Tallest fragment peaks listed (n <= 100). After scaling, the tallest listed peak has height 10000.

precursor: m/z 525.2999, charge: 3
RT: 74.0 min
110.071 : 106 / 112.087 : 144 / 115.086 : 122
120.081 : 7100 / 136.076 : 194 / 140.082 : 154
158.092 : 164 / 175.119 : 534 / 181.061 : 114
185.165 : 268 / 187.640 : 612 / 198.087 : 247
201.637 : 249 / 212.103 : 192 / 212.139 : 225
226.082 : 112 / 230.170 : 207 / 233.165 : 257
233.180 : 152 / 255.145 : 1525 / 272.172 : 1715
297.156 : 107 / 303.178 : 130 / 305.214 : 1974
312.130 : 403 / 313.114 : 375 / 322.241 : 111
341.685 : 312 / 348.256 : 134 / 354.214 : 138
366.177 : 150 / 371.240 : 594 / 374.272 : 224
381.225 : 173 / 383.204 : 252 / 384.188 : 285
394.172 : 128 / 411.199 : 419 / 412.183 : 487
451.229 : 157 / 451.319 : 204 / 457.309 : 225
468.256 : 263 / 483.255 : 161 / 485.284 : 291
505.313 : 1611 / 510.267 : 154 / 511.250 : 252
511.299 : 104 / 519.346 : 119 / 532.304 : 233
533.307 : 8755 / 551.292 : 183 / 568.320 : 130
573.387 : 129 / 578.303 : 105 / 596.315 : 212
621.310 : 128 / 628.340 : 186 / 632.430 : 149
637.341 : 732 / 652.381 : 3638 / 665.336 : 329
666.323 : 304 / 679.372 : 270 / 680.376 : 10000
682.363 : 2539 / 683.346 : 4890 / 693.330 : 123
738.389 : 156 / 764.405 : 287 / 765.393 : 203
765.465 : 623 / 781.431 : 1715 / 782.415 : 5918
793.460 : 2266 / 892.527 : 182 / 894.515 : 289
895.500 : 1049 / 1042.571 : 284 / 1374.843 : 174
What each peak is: y1 +R (175.119); y2 +P (272.172); y3 +V (371.240); y4 +N (485.284); y5 +T(-h2o) (568.320); y6 +N (682.363); y6^2 (341.685); y7 +V (781.431); y8 +I (894.515); b2 +(tmtpro)-PM (533.307); b3 +F (680.376); b4 +I (793.460); b5 +V (892.527); y1-NH3 (158.092); y2-NH3 (255.145); y3-NH3 (354.214); y4-NH3 (468.256); y5-NH3 (551.292); y6-NH3 (665.336); y7-NH3 (764.405); y10-NH3^2 (578.303); a1 (374.272); a2 (505.313); a3 (652.381); a4 (765.465); int. NT(-h2o) (198.087); int. VNT(-h2o) (297.156); int. NT(-h2o)N (312.130); int. VNT(-h2o)N (411.199); immonium R-NH3 (112.087); immonium F (120.081); whole tag (305.214)
ID: (tmtpro)-PMFIVNT(-h2o)NVPR
Confidence: fairly confident
Modifications: a TMTpro tag on the N-terminus and dehydration on T7
Molecular formula: C66[13C]7H117N17[15N]2O17S
Error: +0.5 ppm
Order not shown by the fragments: P1-M2

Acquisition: Sample organism: Rattus norvegicus. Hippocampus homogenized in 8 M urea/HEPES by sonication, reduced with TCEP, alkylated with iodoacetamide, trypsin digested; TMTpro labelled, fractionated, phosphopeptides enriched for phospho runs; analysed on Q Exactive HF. Sample details: material: hippocampus; time: aged (70 weeks old at start); tmt mix: ethanol gavage and water gavage rats; fraction: 21. For digestion, trypsin was used. Mass spectrometer: Q Exactive HF.